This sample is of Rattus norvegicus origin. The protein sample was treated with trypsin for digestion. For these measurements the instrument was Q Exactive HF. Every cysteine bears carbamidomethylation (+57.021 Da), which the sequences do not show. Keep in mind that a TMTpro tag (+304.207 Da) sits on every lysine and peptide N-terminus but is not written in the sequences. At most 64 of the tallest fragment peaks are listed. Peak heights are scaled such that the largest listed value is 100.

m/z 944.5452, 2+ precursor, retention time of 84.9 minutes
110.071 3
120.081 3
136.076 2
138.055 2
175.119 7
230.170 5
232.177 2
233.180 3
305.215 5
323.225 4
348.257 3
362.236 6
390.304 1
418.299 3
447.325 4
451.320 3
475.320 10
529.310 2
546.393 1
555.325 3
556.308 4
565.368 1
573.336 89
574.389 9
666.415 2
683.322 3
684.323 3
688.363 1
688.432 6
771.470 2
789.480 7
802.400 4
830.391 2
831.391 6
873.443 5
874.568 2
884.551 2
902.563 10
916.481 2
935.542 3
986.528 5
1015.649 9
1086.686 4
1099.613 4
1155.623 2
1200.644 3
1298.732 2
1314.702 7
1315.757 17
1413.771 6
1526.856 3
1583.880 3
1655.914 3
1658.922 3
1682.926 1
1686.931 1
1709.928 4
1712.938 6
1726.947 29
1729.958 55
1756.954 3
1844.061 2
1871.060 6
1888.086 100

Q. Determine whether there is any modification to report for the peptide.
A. No reportable modification.

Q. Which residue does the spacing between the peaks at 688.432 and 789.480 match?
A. The spacing comes out at 101.048. That corresponds to threonine (T), residue mass 101.048.

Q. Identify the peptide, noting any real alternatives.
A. GLVNTLLANDPTSLR
Probability: 99%
Not ruled out: none

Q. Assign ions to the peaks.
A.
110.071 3 unassigned
120.081 3 unassigned
136.076 2 unassigned
138.055 2 unassigned
175.119 7 y1
230.170 5 unassigned
232.177 2 unassigned
233.180 3 unassigned
305.215 5 tag ion
323.225 4 unassigned
348.257 3 unassigned
362.236 6 b1
390.304 1 unassigned
418.299 3 unassigned
447.325 4 a2
451.320 3 unassigned
475.320 10 b2
529.310 2 unassigned
546.393 1 a3
555.325 3 y5-H2O
556.308 4 y5-NH3
565.368 1 unassigned
573.336 89 y5
574.389 9 b3
666.415 2 unassigned
683.322 3 unassigned
684.323 3 unassigned
688.363 1 y6
688.432 6 b4
771.470 2 b5-H2O
789.480 7 b5
802.400 4 y7
830.391 2 unassigned
831.391 6 unassigned
873.443 5 y8
874.568 2 a6
884.551 2 b6-H2O
902.563 10 b6
916.481 2 unassigned
935.542 3 precursor-H2O 2+
986.528 5 y9
1015.649 9 b7
1086.686 4 b8
1099.613 4 y10
1155.623 2 unassigned
1200.644 3 unassigned
1298.732 2 b10-NH3
1314.702 7 y12
1315.757 17 b10
1413.771 6 y13
1526.856 3 y14
1583.880 3 unassigned
1655.914 3 unassigned
1658.922 3 unassigned
1682.926 1 unassigned
1686.931 1 unassigned
1709.928 4 unassigned
1712.938 6 unassigned
1726.947 29 unassigned
1729.958 55 unassigned
1756.954 3 unassigned
1844.061 2 unassigned
1871.060 6 unassigned
1888.086 100 precursor

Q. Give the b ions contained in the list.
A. b1, b2, b3, b4, b5, b6, b7, b8 and b10.

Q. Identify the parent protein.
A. Serine/threonine-protein kinase mTOR (Mtor, P42346), residues 2203 to 2217.